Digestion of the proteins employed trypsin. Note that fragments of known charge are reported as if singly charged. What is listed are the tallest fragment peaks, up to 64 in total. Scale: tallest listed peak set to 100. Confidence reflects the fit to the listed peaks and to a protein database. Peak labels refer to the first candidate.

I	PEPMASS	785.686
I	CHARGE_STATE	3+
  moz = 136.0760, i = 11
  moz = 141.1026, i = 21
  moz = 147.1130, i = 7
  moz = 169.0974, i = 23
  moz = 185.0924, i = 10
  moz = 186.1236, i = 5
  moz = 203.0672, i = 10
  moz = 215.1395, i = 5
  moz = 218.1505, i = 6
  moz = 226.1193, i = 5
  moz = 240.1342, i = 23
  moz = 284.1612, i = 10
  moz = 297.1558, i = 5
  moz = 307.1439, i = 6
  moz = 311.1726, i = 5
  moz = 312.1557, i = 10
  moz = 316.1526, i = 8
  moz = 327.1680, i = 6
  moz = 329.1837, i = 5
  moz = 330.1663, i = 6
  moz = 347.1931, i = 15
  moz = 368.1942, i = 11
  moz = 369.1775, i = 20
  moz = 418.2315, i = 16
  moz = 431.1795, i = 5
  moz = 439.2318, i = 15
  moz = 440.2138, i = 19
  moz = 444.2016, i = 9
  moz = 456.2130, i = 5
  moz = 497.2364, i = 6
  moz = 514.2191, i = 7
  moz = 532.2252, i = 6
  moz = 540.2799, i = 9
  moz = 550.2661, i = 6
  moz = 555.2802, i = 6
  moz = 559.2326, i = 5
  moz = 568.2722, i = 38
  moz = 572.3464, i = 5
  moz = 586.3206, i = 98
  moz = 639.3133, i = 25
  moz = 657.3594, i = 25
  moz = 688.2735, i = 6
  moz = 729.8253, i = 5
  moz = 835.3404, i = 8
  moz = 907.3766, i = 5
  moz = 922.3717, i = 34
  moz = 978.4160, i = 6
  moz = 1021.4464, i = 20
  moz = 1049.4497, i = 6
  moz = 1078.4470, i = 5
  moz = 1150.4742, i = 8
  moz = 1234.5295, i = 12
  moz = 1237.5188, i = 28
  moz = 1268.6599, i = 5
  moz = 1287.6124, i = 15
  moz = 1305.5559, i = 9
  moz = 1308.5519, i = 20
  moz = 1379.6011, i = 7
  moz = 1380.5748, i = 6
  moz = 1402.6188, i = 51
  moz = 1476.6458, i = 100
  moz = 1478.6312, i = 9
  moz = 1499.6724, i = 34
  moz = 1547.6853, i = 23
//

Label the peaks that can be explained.
147.1130 [y1 +K], 307.1439 [y2 +C[+57.0215]], 444.2016 [y3 +H], 559.2326 [y4 +D], 688.2735 [y5 +E], 835.3404 [y6 +F], 922.3717 [y7 +S], 1021.4464 [y8 +V], 1150.4742 [y9 +E], 1237.5188 [y10 +S], 1308.5519 [y11 +A], 1379.6011 [y12 +A], 1476.6458 [y13 +P], 1547.6853 [y14 +A], 203.0672 [b2 +SD], 316.1526 [b3 +L], 431.1795 [b4 +D], 532.2252 [b5 +T], 729.8253 [y13-H2O(2+)], 514.2191 [b5-H2O], 240.1342 [APA internal], 311.1726 [APAA internal], 312.1557 [LDT-H2O internal], 327.1680 [PAAS internal], 330.1663 [LDT internal], 456.2130 [PAASE internal], 555.2802 [PAASEV internal], 136.0760 [immonium Y]

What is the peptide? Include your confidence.
1. SDLDTLYAPAASEVSFEDHC[+57.0215]K [confident, 99%]

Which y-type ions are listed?
y1, y2, y3, y4, y5, y6, y7, y8, y9, y10, y11, y12, y13 and y14.

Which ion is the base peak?
Peak m/z 1476.6458 -> y13: the last 13 residues (PAASEVSFEDHCK), charge 1+.

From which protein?
O-glucosyltransferase rumi homolog (LOC113492711, A0A7E5VCZ6, Trichoplusia ni), residues 256 to 276; it is shared, with other genes numbering 1.